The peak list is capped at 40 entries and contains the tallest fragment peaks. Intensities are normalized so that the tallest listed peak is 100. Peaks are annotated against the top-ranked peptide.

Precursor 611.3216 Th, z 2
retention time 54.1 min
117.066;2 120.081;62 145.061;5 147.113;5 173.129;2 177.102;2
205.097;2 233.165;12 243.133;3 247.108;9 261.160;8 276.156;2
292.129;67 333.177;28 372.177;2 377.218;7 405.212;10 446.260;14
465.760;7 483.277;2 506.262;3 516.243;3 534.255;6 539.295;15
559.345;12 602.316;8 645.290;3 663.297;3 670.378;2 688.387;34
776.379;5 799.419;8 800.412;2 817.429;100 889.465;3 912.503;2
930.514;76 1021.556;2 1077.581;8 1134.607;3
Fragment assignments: 147.11 y1, 276.16 y2, 333.18 y3, 446.26 y4, 559.35 y5, 688.39 y6, 817.43 y7, 930.51 y8, 465.76 y8²⁺, 1077.58 y9, 539.30 y9²⁺, 1134.61 y10, 145.06 b2, 292.13 b3, 405.21 b4, 534.26 b5, 663.30 b6, 776.38 b7, 889.47 b8, 670.38 y6-H2O, 799.42 y7-H2O, 912.50 y8-H2O, 516.24 b5-H2O, 645.29 b6-H2O, 117.07 a2, 377.22 a4, 506.26 a5, 602.32 parent-H2O²⁺, 177.10 GF-CO internal, 205.10 GF internal, 233.17 FL-CO internal, 243.13 LE internal, 261.16 FL internal, 372.18 LEE internal, 120.08 Imm-F
Leading candidate: SGFLEELLGEK, probability 99%
PTMs: none
Elemental formula: C55H88N12O19
Calculated mass: 1220.6289 Da
Precursor mass error: -0.2 ppm
Share of listed intensity explained: 97%
Backbone bonds with an ion: 10 of 10
Order taken from the database: none

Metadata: Recorded for this sample: run type: standard. Frag. method: HCD. Source: synthetic peptides.